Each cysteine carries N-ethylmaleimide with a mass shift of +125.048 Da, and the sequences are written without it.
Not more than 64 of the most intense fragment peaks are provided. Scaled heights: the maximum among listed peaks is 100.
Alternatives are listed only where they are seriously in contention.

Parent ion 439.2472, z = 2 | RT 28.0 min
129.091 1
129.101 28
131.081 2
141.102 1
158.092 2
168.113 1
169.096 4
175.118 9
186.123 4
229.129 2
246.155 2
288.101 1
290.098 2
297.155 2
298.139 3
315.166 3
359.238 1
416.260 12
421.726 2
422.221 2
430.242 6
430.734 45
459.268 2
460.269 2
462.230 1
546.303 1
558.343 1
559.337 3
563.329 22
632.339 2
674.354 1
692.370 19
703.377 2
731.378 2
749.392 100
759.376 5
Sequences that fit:
#1 KGEFGLAR [99%]
Modifications: none
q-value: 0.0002
Measured neutral mass: 876.480 Da
Residues whose order the peaks leave open: none
Annotation: 158.092 [y1-17] | 168.113 [b2-18] | 169.096 [b2-17] | 175.118 [y1] | 186.123 [b2] | 229.129 [y2-17] | 246.155 [y2] | 297.155 [b3-18] | 298.139 [b3-17] | 315.166 [b3] | 359.238 [y3] | 416.260 [y4] | 430.242 [precursor-18(2+)] | 430.734 [precursor-17(2+)] | 462.230 [b4] | 546.303 [y5-17] | 563.329 [y5] | 632.339 [b6] | 674.354 [y6-18] | 692.370 [y6] | 703.377 [b7] | 731.378 [y7-18] | 749.392 [y7]

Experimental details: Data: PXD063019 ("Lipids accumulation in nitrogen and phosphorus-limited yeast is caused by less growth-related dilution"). The study covers Yarrowia lipolytica and Rhodotorula toruloides. Recorded for this sample: strain: IFO0880; material: cells; method: label-free data-dependent acquisition, Orbitrap Fusion Lumos. Digestion of the proteins employed trypsin. How were the ions fragmented? By HCD.